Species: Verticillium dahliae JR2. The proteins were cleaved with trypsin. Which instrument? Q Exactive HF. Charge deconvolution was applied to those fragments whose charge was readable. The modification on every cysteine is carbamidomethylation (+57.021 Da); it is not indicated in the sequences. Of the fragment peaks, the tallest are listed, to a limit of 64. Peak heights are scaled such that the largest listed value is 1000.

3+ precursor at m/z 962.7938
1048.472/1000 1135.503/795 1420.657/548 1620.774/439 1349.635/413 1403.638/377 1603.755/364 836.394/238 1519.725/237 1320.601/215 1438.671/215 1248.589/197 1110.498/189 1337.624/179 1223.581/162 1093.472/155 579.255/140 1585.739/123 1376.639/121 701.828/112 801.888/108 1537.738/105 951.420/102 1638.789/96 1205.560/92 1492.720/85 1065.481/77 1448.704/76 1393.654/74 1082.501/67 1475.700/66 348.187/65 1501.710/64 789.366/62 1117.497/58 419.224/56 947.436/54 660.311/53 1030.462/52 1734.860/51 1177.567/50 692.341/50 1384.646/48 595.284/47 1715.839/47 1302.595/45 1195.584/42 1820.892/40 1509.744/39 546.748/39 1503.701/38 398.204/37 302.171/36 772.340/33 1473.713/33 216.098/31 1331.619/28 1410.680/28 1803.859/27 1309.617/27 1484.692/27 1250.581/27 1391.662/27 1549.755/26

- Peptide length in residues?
  It has 28 residues.

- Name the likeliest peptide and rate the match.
  QTDHIGHTGYINTVTISPDGSLCASGGK - 98%

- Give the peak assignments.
  216.098  int(NT)
302.171  int(TVT)
348.187  y4
419.224  y5
546.748  b10-H2O^2
579.255  y6
595.284  b5
660.311  b12-H2O^2
692.341  y7
772.340  b7-NH3
789.366  b7
836.394  y9
947.436  b9
951.420  y10
1030.462  y11-H2O
1048.472  y11
1082.501  a10
1093.472  b10-NH3
1110.498  b10
1117.497  y12-H2O
1135.503  y12
1195.584  a11
1205.560  b11-H2O
1223.581  b11
1248.589  y13
1320.601  b12-NH3
1331.619  y14-H2O
1337.624  b12
1349.635  y14
1410.680  a13
1420.657  b13-H2O
1438.671  b13
1448.704  y15
1509.744  a14
1519.725  b14-H2O
1537.738  b14
1549.755  y16
1620.774  b15-H2O
1638.789  b15
1820.892  b17-H2O

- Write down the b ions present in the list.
  b5, b7, b9, b10, b11, b12, b13, b14 and b15.

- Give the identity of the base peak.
  m/z 1048.472 is assigned as y11, that is, the last 11 residues (PDGSLCASGGK), charge 1+.

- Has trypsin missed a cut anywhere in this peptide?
  None present.

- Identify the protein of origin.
  Uncharacterized protein (BJF96_g993, A0A2J8FT54), residues 185 to 212.